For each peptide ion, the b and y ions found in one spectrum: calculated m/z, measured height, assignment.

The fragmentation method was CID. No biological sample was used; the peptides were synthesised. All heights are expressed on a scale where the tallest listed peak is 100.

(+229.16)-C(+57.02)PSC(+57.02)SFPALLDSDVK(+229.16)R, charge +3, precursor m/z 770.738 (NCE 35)
266.692 1 <y2 2+>, 316.226 43 <y3 2+>, 373.740 4 <y4 2+>, 390.201 44 <b1>, 417.256 66 <y5 2+>, 474.769 8 <y6 2+>, 487.254 4 <b2>, 531.311 5 <y7 2+>, 532.377 4 <y2>, 574.286 6 <b3>
587.853 5 <y8 2+>, 623.372 4 <y9 2+>, 631.445 14 <y3>, 671.898 45 <y10 2+>, 734.316 14 <b4>, 745.432 11 <y11 2+>, 746.472 10 <y4>, 788.948 10 <y12 2+>, 821.348 16 <b5>, 833.504 21 <y5>
868.964 12 <y13 2+>, 912.480 6 <y14 2+>, 948.531 18 <y6>, 961.006 100 <y15 2+>, 968.417 41 <b6>, 1061.615 16 <y7>, 1065.469 1 <b7>, 1068.547 41 <b15 2+>, 1136.507 11 <b8>, 1174.699 6 <y8>
1245.736 4 <y9>, 1249.591 8 <b9>, 1342.789 21 <y10>, 1362.675 2 <b10>, 1477.702 29 <b11>, 1489.858 1 <y11>, 1576.890 1 <y12>, 1679.761 12 <b13>

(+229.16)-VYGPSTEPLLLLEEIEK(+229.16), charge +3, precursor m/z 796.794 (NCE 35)
329.239 8 <b1>, 376.276 51 <y1>, 438.747 1 <y5 2+>, 492.302 7 <b2>, 495.289 2 <y6 2+>, 505.318 100 <y2>, 549.323 2 <b3>, 551.831 2 <y7 2+>, 618.402 30 <y3>, 713.442 2 <y10 2+>
733.408 2 <b5>, 747.445 26 <y4>, 834.456 3 <b6>, 872.003 1 <y13 2+>, 876.488 24 <y5>, 963.498 27 <b7>, 989.572 10 <y6>, 1102.656 3 <y7>, 1173.635 5 <b9>, 1286.719 15 <b10>
1399.803 15 <b11>, 1512.887 5 <b12>

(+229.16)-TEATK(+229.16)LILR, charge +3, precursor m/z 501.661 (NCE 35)
175.119 20 <y1>, 288.203 3 <y2>, 331.218 3 <b1>, 401.287 2 <y3>, 436.318 2 <y5 2+>, 460.260 14 <b2>, 486.842 51 <y6 2+>, 495.305 57 <b5 2+>, 514.371 2 <y4>, 522.361 38 <y7 2+>
531.298 4 <b3>, 551.847 70 <b6 2+>, 586.882 20 <y8 2+>, 608.389 85 <b7 2+>, 632.345 1 <b4>, 664.931 100 <b8 2+>, 1172.756 2 <y8>